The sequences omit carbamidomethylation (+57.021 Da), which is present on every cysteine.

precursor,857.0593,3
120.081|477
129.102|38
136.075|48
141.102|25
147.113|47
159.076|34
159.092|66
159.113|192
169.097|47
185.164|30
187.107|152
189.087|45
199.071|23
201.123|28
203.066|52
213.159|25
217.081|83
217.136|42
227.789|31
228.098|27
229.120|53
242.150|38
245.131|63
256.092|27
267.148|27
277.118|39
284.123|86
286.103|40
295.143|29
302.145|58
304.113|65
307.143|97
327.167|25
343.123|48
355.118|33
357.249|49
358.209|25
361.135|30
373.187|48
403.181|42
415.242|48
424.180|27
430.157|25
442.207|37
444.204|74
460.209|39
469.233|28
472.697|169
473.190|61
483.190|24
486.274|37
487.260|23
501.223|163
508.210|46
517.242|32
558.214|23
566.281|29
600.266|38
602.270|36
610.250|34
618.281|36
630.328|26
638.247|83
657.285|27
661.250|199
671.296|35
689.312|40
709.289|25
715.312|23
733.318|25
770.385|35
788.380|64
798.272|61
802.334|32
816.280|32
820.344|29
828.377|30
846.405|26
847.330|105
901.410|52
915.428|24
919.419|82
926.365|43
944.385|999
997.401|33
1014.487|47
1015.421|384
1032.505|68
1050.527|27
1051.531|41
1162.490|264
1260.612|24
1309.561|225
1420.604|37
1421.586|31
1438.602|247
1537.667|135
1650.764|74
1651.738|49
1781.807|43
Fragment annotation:
| m/z | ion |
|---|---|
| 147.113 | y1 +K |
| 307.143 | y2 +C |
| 444.204 | y3 +H |
| 501.223 | y4 +G |
| 661.250 | y5 +C |
| 847.330 | y6 +W |
| 944.385 | y7 +P |
| 472.697 | y7^2+ |
| 1015.421 | y8 +A |
| 508.210 | y8^2+ |
| 1162.490 | y9 +F |
| 1309.561 | y10 +F |
| 1438.602 | y11 +E |
| 1537.667 | y12 +V |
| 1650.764 | y13 +L |
| 1781.807 | y14 +M |
| 187.107 | b2 +VS |
| 403.181 | b4 +DT |
| 460.209 | b5 +G |
| 788.380 | b9 |
| 919.419 | b10 +M |
| 1032.505 | b11 +L |
| 1260.612 | b13 +VE |
| 129.102 | y1-H2O |
| 1420.604 | y11-H2O |
| 1421.586 | y11-NH3 |
| 169.097 | b2-H2O |
| 284.123 | b3-H2O |
| 600.266 | b7-H2O |
| 657.285 | b8-H2O |
| 901.410 | b10-H2O |
| 1014.487 | b11-H2O |
| 159.113 | a2 |
| 159.076 | int. TG |
| 185.164 | int. LV-CO |
| 189.087 | int. DT-CO |
| 199.071 | int. DT-H2O |
| 201.123 | int. VE-CO |
| 203.066 | int. SD |
| 213.159 | int. LV |
| 217.081 | int. DT |
| 217.136 | int. LM-CO |
| 229.120 | int. VE |
| 242.150 | int. AGL |
| 245.131 | int. LM |
| 267.148 | int. FF-CO |
| 277.118 | int. EF |
| 286.103 | int. SDT-H2O |
| 295.143 | int. FF |
| 304.113 | int. SDT |
| 355.118 | int. CGH |
| 361.135 | int. SDTG |
| 373.187 | int. AGLM |
| 638.247 | int. PWCGH |
| 120.081 | imm. F |
| 159.092 | imm. W |
Call: VSDTGSAGLMLVEFFAPWCGHCK
Estimated probability: 0.99
Chemical formula: C114H169N29O33S3; Explained intensity: 79%; Protein match: Protein disulfide-isomerase A3 (Pdia3, P27773); Location: 39-61; Species: Mus musculus; Observed mass: 2568.156 Da; Order taken from the database: V1-S2, D3-T4, S6-L9

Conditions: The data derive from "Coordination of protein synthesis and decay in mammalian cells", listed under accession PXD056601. Species of origin: Mus musculus. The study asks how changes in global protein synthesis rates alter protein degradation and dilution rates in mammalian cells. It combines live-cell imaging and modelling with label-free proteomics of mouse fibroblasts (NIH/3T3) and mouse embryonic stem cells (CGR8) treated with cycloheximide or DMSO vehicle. The enzyme used for digestion was trypsin. Recorded with HCD fragmentation (instrument: Orbitrap Exploris 480).